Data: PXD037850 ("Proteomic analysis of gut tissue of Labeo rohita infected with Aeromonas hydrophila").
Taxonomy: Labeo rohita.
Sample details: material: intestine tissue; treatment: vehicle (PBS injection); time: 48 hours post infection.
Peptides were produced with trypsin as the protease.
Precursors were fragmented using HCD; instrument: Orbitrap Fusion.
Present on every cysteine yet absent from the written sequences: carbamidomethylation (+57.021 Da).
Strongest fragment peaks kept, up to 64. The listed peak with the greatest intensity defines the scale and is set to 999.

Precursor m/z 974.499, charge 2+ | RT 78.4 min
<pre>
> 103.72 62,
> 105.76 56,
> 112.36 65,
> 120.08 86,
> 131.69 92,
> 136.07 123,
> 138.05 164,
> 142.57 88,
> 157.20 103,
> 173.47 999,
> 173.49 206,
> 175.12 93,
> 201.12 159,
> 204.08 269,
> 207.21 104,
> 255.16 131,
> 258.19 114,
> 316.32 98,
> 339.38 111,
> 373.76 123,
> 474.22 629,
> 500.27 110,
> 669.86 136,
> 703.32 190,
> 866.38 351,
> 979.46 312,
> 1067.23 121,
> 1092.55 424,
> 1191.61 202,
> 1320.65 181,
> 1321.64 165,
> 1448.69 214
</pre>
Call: VTEGLQEVILYTQPDDK
Reliability: confident
Molecular formula: C86H138N20O31 | Calculated mass: 1946.9837 Da | Intensity explained: 43% | Bond coverage: 9 of 16 | Observed mass: 1946.983 Da | Residues whose order the peaks leave open: V1-T2, E3-L5, T12-Q13, P14-K17
Identified fragments:
<pre>
> 103.72 62 unknown,
> 105.76 56 unknown,
> 112.36 65 unknown,
> 120.08 86 unknown,
> 131.69 92 unknown,
> 136.07 123 imm Y,
> 138.05 164 unknown,
> 142.57 88 unknown,
> 157.20 103 unknown,
> 173.47 999 unknown,
> 173.49 206 unknown,
> 175.12 93 unknown,
> 201.12 159 b2,
> 204.08 269 unknown,
> 207.21 104 unknown,
> 255.16 131 unknown,
> 258.19 114 unknown,
> 316.32 98 unknown,
> 339.38 111 unknown,
> 373.76 123 unknown,
> 474.22 629 y4,
> 500.27 110 b5,
> 669.86 136 unknown,
> 703.32 190 y6,
> 866.38 351 y7,
> 979.46 312 y8,
> 1067.23 121 unknown,
> 1092.55 424 y9,
> 1191.61 202 y10,
> 1320.65 181 y11,
> 1321.64 165 unknown,
> 1448.69 214 unknown
</pre>